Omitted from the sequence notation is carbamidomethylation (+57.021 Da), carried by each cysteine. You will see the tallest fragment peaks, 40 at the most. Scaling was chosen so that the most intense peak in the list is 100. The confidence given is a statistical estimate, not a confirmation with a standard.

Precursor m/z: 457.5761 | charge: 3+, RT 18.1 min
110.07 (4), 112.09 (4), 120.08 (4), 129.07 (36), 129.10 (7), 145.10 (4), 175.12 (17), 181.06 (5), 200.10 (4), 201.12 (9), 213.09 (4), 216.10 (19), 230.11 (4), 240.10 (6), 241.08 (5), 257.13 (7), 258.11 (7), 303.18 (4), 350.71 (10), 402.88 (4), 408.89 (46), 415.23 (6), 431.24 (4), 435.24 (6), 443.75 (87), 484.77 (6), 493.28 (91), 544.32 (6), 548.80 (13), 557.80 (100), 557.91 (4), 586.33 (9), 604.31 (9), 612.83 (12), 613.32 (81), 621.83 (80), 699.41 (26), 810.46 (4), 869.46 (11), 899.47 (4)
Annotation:
175.12  y1 +R
303.18  y2 +Q
431.24  y3 +Q
544.32  y4 +L
350.71  y5^2 +R
415.23  y6^2 +E
443.75  y7^2 +G
493.28  y8^2 +V
557.80  y9^2 +E
621.83  y10^2 +Q
129.07  b2 +GA
257.13  b3 +Q
869.46  y7-NH3
435.24  y7-NH3^2
484.77  y8-NH3^2
548.80  y9-H2O^2
612.83  y10-H2O^2
613.32  y10-NH3^2
240.10  b3-NH3
200.10  internal AQ
230.11  internal QE-CO
258.11  internal QE
112.09  R-NH3 immonium
Peptide matches: {"GAQEVGERLQQR": 0.99}
PTMs: none
Chemical formula: C55H95N21O20
Theoretical neutral mass: 1369.7062 Da
Mass error: +0.2 ppm
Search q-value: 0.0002
Observed mass: 1369.706 Da

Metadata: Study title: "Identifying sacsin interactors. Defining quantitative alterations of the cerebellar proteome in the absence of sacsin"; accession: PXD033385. Species listed for the study: Homo sapiens and Mus musculus. Sample conditions: strain: C57BL/6; material: cerebellum; genotype: Sacs knockout; extract: whole tissue lysate (8 M urea); method: Orbitrap Exploris 480. Protease: trypsin. Fragmentation = HCD.